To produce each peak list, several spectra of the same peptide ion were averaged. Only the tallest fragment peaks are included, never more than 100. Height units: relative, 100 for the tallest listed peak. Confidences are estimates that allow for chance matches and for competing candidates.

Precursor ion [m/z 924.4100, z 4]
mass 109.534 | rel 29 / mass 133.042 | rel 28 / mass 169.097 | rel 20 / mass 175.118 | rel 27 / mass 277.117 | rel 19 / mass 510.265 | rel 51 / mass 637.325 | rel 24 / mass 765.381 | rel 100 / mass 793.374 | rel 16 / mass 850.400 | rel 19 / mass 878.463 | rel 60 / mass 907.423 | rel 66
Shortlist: {"(+304.21)-TC(+57.02)AQIFEEAGC(+57.02)DTPASPSC(+57.02)GAC(+57.02)LGGPADTYAR": "90%"}
PTMs: an iTRAQ 8-plex tag on the N-terminus, carbamidomethylation on C2, carbamidomethylation on C11, carbamidomethylation on C19 and carbamidomethylation on C22
Chemical formula: C145[13C]7H236N43[15N]O55S4
Cleavages seen: 8 of 31
Protein: 3-isopropylmalate dehydratase large subunit, chloroplastic (IIL1, Q94AR8)
Residues: 427-458
Species: Arabidopsis thaliana
Residues the ladder does not order: T1-A3, F6-L23, P26-D28, T29-A31
Fragment assignments: 133.042 -> Imm-C(cam); 169.097 -> int PA; 175.118 -> y1; 277.117 -> int FE; 510.265 -> y4; 637.325 -> b3; 765.381 -> b4; 793.374 -> y7; 850.400 -> y8; 878.463 -> b5; 907.423 -> y9

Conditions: The sample was obtained from Arabidopsis thaliana. Fragmentation: HCD.